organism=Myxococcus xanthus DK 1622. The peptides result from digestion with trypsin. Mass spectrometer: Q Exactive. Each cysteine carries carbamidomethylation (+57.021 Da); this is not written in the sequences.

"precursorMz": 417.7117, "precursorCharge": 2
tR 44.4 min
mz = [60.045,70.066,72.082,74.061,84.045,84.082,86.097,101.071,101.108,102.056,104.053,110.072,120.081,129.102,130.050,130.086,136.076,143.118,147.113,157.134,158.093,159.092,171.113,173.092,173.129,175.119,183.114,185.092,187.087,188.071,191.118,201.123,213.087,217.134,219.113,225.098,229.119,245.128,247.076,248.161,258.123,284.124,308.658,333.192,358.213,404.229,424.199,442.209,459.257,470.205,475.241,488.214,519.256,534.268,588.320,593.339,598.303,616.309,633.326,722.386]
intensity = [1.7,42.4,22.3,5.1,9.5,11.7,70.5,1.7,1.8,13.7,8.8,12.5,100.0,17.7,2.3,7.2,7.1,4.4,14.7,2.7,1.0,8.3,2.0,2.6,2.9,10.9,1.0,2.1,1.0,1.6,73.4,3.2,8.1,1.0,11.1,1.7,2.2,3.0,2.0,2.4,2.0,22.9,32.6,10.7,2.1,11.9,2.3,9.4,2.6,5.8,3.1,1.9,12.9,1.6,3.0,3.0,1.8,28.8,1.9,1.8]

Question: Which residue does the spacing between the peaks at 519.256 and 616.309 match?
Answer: The gap equals 97.053 and corresponds to proline (P), which has a residue mass of 97.053.

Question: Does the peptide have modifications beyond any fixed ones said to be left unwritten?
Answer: No, nothing to report.

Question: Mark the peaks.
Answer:
147.113,y1
333.192,y2
404.229,y3
519.256,y4
616.309,y5
308.658,y5++
219.113,b2
129.102,y1-H2O
130.086,y1-NH3
598.303,y5-H2O
191.118,a2
185.092,internal PD-CO
213.087,internal PD
217.134,internal FP-CO
245.128,internal FP
258.123,internal AW
284.124,internal PDA
470.205,internal PDAW
70.066,immonium P
84.082,immonium K-NH3
101.108,immonium K
120.081,immonium F
159.092,immonium W

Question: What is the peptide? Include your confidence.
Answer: AFPDAWK, probability 99%

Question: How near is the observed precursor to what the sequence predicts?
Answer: Referenced to the computed m/z of 417.7109, the error is +2.0 ppm.

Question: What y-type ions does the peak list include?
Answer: y1, y2, y3, y4 and y5.

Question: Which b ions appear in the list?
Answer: b2.

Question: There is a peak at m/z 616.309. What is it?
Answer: The peak at m/z 616.309 is y5: the last 5 residues (PDAWK), charge 1+.